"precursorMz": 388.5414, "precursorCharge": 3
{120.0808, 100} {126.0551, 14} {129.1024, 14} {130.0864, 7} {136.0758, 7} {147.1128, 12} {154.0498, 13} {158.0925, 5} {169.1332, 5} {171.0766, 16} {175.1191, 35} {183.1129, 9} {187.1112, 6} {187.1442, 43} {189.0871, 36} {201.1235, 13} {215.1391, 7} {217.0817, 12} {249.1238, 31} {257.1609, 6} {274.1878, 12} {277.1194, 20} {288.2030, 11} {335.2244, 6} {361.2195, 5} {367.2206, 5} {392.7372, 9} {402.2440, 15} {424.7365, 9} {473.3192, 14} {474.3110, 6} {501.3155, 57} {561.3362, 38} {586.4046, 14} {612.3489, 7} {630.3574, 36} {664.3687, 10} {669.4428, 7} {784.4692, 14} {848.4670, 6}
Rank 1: SEVDM(ox)LK(cam)IR (probable)
Precursor mass error: +0.7 ppm; Cleavages seen: 7 of 8
Labelled peaks: 189.0871 a2, 175.1191 y1, 473.3192 y3, 784.4692 y6-CH4SO, 586.4046 y4, 217.0817 b2, 288.2030 y2, 424.7365 y6 2+, 392.7372 y6-CH4SO 2+, 669.4428 y5-CH4SO, 848.4670 y6, 335.2244 y5-CH4SO 2+, 158.0925 y1-NH3, 367.2206 y5 2+

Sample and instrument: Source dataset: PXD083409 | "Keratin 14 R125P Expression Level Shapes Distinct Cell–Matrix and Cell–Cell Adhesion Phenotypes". The specimen is from Homo sapiens. Cells grown 72 h, crosslinked with DTBP, lysed in RIPA, cell bodies washed off, adhesion complexes scraped, acetone-precipitated, in-gel trypsin digested; nanoLC-MS/MS (UltiMate 3000, Q Exactive HF, 60 min gradient), Mascot/Scaffold spectral counting. Sample details: material: integrin adhesion complexes from keratinocytes; time: 72 h culture; extract: DTBP-crosslinked integrin adhesion complex isolation, in-gel trypsin digestion. The peptides come from proteins digested with trypsin. Mass spectrometer: Q Exactive HF.